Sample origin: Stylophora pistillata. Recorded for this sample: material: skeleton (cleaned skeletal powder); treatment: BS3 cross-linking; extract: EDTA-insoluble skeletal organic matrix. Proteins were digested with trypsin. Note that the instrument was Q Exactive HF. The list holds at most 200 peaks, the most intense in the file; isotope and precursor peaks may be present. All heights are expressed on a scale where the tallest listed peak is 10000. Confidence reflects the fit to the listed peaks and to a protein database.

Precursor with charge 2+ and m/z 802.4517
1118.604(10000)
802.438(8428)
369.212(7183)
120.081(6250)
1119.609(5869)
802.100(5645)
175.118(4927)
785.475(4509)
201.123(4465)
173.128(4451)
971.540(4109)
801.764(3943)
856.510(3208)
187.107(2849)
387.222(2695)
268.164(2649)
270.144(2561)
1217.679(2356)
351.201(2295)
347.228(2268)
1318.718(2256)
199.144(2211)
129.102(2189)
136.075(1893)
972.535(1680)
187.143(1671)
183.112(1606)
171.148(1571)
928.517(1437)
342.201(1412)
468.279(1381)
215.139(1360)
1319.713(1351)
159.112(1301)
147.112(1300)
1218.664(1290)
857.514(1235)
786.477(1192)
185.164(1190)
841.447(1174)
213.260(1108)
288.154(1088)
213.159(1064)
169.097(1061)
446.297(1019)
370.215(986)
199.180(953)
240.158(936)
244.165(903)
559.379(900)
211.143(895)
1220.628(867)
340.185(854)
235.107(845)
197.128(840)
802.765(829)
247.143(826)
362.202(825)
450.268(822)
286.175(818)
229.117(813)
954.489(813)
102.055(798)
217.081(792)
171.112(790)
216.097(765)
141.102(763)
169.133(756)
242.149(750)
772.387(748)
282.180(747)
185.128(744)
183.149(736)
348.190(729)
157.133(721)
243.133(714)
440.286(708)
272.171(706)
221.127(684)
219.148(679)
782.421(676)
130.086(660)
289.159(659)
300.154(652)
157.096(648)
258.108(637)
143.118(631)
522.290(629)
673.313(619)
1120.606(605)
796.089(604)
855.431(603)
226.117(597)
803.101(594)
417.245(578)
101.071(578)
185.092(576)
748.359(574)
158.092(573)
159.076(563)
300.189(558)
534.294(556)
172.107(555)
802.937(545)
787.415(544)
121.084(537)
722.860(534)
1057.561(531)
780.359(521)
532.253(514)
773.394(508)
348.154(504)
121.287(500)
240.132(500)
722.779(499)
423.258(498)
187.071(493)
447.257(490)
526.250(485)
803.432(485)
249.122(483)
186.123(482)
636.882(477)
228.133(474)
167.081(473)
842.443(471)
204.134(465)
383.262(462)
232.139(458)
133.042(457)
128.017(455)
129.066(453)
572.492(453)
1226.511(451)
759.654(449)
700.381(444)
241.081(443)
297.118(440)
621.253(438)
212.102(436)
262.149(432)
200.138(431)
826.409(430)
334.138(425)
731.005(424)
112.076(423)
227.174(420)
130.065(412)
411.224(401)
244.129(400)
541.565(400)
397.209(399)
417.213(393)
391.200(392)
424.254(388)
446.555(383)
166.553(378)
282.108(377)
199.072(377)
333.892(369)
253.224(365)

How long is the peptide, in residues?
15 residues in total.

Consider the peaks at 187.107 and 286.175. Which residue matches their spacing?
The gap equals 99.068 and corresponds to valine (V), which has a residue mass of 99.068.

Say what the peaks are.
* 147.112 = y1 +K
* 347.228 = y3 +TV
* 446.297 = y4 +V
* 559.379 = y5 +L
* 785.475 = y7 +PQ[Deamidated]
* 856.510 = y8 +A
* 971.540 = y9 +D
* 1118.604 = y10 +F
* 1217.679 = y11 +V
* 1318.718 = y12 +T
* 187.107 = b2 +VS
* 286.175 = b3 +V
* 387.222 = b4 +T
* 129.102 = y1-H2O
* 130.086 = y1-NH3
* 169.097 = b2-H2O
* 268.164 = b3-H2O
* 369.212 = b4-H2O
* 468.279 = b5-H2O
* 159.112 = a2
* 159.076 = internal-DA-CO
* 173.128 = internal-VT-CO
* 183.112 = internal-VT-H2O
* 185.164 = internal-LV-CO
* 187.071 = internal-DA
* 201.123 = internal-VT
* 213.159 = internal-LV
* 215.139 = internal-Q[Deamidated]L-CO
* 219.148 = internal-VF-CO
* 243.133 = internal-Q[Deamidated]L
* 247.143 = internal-VF
* 270.144 = internal-SVT-H2O
* 282.180 = internal-VTV-H2O
* 288.154 = internal-SVT
* 300.189 = internal-VTV
* 334.138 = internal-FDA
* 340.185 = internal-PQ[Deamidated]L
* 342.201 = internal-Q[Deamidated]LV
* 348.190 = internal-TVF
* 411.224 = internal-APQ[Deamidated]L
* 447.257 = internal-VTVF
* 120.081 = imm F
* 121.084 = imm F iso1
* 370.215 = b4-H2O iso1
* 786.477 = y7 iso1
* 857.514 = y8 iso1
* 972.535 = y9 iso1
* 1119.609 = y10 iso1
* 1120.606 = y10 iso2
* 1319.713 = y12 iso1

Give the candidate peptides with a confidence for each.
#1 VSVTVFDAPQ[Deamidated]LVTVK (almost certain)

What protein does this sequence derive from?
C3/C5 convertase (C3, A0A2B4SDG2), residues 913 to 927.

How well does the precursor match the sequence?
Error +1.2 ppm vs. calculated m/z 802.4507.

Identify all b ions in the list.
b2, b3 and b4.